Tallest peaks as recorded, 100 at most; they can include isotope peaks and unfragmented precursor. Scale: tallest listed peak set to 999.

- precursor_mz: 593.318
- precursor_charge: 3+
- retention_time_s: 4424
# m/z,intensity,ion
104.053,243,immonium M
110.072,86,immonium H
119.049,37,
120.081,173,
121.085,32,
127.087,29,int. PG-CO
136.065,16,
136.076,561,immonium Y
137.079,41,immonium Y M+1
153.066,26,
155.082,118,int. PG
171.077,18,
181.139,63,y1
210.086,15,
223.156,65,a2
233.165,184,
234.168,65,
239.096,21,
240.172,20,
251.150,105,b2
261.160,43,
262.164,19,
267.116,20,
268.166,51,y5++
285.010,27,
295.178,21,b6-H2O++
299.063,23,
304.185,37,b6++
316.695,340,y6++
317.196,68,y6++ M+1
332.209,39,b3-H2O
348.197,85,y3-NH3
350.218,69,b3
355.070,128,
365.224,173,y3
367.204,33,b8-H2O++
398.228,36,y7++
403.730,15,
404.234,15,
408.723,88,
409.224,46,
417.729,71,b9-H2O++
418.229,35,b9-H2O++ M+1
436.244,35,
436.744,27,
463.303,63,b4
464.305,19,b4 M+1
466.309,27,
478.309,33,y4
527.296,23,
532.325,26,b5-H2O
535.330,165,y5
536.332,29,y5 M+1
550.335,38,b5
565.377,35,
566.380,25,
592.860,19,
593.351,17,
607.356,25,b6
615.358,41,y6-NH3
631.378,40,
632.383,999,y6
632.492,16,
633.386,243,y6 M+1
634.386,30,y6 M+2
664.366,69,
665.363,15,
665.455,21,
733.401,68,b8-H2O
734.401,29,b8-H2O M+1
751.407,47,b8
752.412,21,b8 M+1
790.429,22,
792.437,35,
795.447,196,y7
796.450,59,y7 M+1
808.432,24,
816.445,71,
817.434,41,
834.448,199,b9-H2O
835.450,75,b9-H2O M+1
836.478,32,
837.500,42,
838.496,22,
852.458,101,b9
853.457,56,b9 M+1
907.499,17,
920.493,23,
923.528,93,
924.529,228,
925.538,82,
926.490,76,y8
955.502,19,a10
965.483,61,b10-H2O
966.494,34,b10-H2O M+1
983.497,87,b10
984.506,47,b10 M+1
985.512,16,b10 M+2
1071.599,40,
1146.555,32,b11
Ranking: {"HIVLSGGSTMYPGLPSR(+6)": "99%"}
PTMs: a heavy SILAC label on R17; Calculated monoisotopic mass: 1776.9288 Da; Bond coverage: 13 of 16; Precursor neutral mass: 1776.932 Da

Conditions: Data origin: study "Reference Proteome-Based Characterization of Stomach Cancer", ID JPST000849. The sample was sourced from Homo sapiens. The sample: strain: SNU-1; material: cells; health: stomach cancer; fraction: fraction 7. The protein sample was treated with trypsin for digestion. The spectra come from Q Exactive, and fragmentation was by HCD.